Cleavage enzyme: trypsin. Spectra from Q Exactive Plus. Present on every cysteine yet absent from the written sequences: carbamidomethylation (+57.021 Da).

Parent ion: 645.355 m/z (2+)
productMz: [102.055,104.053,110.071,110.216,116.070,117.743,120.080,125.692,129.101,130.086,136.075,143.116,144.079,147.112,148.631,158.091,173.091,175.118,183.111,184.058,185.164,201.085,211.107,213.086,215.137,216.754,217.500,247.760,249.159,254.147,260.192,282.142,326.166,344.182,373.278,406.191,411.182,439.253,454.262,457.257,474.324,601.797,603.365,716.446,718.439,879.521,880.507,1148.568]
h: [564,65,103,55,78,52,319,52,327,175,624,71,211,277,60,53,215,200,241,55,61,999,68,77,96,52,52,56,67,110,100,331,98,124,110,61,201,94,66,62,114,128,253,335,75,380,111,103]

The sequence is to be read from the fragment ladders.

From precursor m/z 645.355 and charge 2+, the neutral mass comes to 1288.695 Da.

We read the y series from the C-terminus, starting from water plus a proton (19.018):
y1 147.112: +128.094 = K
y2 260.192: +113.080 = L/I
y3 373.278: +113.086 = L/I
y4 474.324: +101.046 = T
y5 603.365: +129.041 = E
y6 716.446: +113.081 = L/I
y7 879.521: +163.075 = Y
Step from the final y ion to the whole peptide (MH+): 410.18 = a stretch of undetermined residues

b series from the N-terminal end, starting value H+ (1.007):
b? 211.107: +210.100 = a stretch of undetermined residues
b? 282.142: +71.035 = A
b? 411.182: +129.040 = E

Result: <gap 210.100>AEYLETLLK, incomplete where a mass is shown. I and L are not distinguished.

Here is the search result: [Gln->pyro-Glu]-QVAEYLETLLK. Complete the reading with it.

The gap of 210.100 is [Gln->pyro-Glu]-QV, calculated 210.100.
The peptide's calculated mass is 1288.691 Da.

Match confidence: 0.99
Identified fragments:
102.06 imm E
129.10 y1-H2O
130.09 y1-NH3
136.08 imm Y
147.11 y1
173.09 int. AE-CO
183.11 a2
201.09 int. AE
211.11 b2
215.14 int. TL
254.15 a3
260.19 y2
282.14 b3
373.28 y3
406.19 int. EYL
411.18 b4
474.32 y4
603.37 y5
716.45 y6
879.52 y7